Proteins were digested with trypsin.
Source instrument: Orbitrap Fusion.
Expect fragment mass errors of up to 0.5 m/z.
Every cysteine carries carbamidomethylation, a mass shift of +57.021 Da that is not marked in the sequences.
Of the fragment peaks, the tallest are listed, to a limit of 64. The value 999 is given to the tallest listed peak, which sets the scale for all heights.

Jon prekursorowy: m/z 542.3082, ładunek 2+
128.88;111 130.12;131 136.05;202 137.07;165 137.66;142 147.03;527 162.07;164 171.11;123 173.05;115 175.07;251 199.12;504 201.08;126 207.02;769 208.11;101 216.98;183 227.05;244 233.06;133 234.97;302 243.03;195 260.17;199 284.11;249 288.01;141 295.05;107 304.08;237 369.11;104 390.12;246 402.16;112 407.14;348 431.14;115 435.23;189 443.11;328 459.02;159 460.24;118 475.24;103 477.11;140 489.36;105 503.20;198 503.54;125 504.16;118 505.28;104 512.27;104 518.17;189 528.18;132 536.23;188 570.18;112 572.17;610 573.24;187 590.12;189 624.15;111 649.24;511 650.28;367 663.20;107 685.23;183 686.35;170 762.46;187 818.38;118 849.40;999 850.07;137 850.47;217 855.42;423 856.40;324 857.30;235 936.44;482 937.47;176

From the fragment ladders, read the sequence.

The precursor's neutral mass is 1082.602 Da, given m/z 542.3082 and charge 2+.

Take water plus a proton (19.018) as the start and read the y series from the C-terminus:
y1 147.03: +128.01 = K/Q
y2 260.17: +113.14 = L/I
y3 407.14: +146.97 = F
y4 536.23: +129.09 = E
y5 649.24: +113.01 = L/I
y6 762.46: +113.22 = L/I
y7 849.40: +86.94 = S
y8 936.44: +87.04 = S
From the final y ion to the full peptide (MH+): 147.17 = F

The b series goes from the N-terminus, and its starting value is a proton (1.007):
b2 234.97: +233.96 = maybe A + Y, or F + S, or H + P, or M(+15.99) + S; order not shown
b4 435.23: +200.26 = maybe A + E, or L/I + S, or T + V; order not shown

The match is the peptide FSSLIEFIK. Its calculated mass is 1082.601 Da. The ladders do not distinguish L from I or K from Q.

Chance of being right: 99%
Peak assignments: y1 = 147.03; y2 = 260.17; y3 = 407.14; y4 = 536.23; y5 = 649.24; y6 = 762.46; y7 = 849.40; y8 = 936.44; b2 = 234.97; b4 = 435.23; y2-NH3 = 243.03; y3-NH3 = 390.12; y4-H2O = 518.17; b2-H2O = 216.98; b3-H2O = 304.08; a2 = 207.02